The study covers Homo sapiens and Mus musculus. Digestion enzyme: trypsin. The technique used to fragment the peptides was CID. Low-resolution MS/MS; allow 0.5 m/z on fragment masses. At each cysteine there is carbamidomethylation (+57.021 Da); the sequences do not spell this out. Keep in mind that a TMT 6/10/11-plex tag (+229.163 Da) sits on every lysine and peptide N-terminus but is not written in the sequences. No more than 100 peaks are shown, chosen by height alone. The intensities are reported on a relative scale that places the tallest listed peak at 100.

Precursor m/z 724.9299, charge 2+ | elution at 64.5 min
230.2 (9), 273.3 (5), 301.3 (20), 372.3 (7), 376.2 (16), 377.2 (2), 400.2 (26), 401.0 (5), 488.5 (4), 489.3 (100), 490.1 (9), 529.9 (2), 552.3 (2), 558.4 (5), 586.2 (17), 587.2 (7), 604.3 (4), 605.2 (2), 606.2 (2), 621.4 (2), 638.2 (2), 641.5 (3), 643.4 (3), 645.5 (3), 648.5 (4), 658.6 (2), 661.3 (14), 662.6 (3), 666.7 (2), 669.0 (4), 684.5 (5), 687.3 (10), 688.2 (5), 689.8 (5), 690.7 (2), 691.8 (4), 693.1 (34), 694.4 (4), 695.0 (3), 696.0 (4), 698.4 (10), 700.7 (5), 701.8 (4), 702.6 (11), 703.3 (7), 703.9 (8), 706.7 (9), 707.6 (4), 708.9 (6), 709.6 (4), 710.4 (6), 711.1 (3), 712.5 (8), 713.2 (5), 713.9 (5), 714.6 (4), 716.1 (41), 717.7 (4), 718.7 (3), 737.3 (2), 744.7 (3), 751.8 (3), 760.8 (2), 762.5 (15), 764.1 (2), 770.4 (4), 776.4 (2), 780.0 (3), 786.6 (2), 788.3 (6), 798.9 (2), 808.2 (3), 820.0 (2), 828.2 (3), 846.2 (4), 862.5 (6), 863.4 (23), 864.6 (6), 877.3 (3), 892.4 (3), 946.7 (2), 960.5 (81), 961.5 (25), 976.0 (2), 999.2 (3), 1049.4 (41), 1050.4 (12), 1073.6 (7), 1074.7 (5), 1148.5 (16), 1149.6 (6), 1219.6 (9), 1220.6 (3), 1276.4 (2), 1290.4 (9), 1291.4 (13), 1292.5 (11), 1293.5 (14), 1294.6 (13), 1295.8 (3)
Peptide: AVWTTGDIK
Confidence: secure, 99%
Chemical formula: C61[13C]8H111N13[15N]2O18
Calculated mass: 1447.8441 Da
Error: +0.8 ppm
Source protein: Katanin p80 WD40 repeat-containing subunit B1 (Katnb1, Q8BG40)
Organism: Mus musculus
Ion assignments:
b1 301.3
y1 376.2
y1 isotope 377.2
b2 400.2
y2 489.3
b3 586.2
y3 604.3
y3 isotope 605.2
y4-H2O 643.4
y4 661.3
b4 687.3
b4 isotope 688.2
precursor-H2O++ 716.1
y5 762.5
b5-H2O 770.4
b5 788.3
y6 863.4
y6 isotope 864.6
b7 960.5
b7 isotope 961.5
y7 1049.4
y7 isotope 1050.4
b8 1073.6
b8 isotope 1074.7
y8 1148.5
y8 isotope 1149.6